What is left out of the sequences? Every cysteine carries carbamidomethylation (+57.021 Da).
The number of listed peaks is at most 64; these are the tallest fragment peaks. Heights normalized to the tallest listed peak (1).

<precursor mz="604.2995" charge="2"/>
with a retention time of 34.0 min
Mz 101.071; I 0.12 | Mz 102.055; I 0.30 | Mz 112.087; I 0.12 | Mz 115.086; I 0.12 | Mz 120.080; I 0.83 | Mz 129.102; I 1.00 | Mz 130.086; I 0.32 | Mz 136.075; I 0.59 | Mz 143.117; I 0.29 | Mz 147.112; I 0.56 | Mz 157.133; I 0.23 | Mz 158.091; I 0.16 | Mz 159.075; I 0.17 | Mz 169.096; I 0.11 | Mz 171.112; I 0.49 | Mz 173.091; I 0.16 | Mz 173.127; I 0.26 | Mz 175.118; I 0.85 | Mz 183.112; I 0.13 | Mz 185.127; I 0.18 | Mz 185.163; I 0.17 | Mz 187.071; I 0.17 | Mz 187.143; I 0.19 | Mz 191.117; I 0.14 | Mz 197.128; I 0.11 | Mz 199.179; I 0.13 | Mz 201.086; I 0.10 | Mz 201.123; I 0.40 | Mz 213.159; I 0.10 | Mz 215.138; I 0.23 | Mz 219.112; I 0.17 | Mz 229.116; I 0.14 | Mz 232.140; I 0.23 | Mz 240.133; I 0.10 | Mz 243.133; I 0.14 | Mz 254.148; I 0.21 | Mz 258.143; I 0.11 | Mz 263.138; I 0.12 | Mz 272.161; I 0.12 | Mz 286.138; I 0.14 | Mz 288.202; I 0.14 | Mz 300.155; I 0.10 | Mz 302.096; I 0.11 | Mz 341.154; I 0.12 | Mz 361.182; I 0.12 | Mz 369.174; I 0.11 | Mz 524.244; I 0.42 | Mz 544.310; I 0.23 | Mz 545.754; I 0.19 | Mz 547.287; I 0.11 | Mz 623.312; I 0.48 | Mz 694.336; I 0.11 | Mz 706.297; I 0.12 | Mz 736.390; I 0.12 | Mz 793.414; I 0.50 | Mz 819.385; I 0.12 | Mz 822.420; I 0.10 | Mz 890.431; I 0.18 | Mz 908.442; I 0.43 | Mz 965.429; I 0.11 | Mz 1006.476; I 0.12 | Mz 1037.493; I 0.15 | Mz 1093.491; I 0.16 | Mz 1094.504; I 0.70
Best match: IGEDGLVYEGR
Assignment confidence: 0.99
Theoretical neutral mass: 1206.5881 Da | Error: -3.0 ppm | Bond coverage: 10 of 10 | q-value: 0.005 | Source protein: Peptidoglycan recognition protein 1 (PGLYRP1, O75594) | Observed mass: 1206.584 Da | Residues whose order the peaks leave open: none
Explained peaks:
175.12  y(1)
232.14  y(2)
361.18  y(3)
524.24  y(4)
623.31  y(5)
736.39  y(6)
793.41  y(7)
908.44  y(8)
1037.49  y(9)
1094.50  y(10)
171.11  b(2)
300.16  b(3)
158.09  y(1)-NH3
890.43  y(8)-H2O
143.12  a(2)
272.16  a(3)
286.14  int(DGL)
302.10  int(GED)
102.06  imm E
112.09  imm R-NH3
136.08  imm Y

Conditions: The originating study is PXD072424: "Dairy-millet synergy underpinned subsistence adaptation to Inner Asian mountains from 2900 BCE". The sample comes from Homo sapiens. Recorded for this sample: material: dental calculus; extract: EDTA demineralization, FASP tryptic digest. Digestion of the proteins employed trypsin. The spectra were recorded on Q Exactive HF.